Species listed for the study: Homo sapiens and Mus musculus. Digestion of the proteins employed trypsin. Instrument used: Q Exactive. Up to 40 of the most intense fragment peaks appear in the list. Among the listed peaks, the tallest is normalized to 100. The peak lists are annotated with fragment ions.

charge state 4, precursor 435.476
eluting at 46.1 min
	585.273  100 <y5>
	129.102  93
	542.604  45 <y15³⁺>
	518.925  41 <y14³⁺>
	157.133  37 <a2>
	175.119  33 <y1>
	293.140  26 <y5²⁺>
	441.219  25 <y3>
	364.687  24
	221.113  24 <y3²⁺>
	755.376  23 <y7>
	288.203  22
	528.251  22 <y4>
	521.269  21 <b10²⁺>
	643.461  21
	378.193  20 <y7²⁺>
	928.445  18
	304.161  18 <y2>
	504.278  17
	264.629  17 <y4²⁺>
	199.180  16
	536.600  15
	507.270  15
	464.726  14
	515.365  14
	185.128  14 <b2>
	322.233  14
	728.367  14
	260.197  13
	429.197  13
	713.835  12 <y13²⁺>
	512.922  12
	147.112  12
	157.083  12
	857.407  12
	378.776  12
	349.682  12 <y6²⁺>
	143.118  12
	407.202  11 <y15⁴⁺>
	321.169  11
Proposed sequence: LAKDREAAEGLGSHER, 99%
PTMs: none
Elemental formula: C71H119N25O26
Matched intensity: 55%
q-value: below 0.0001
Protein match: Calpain-2 catalytic subunit (Capn2, O08529)
Stretches of unproven order: D4-E9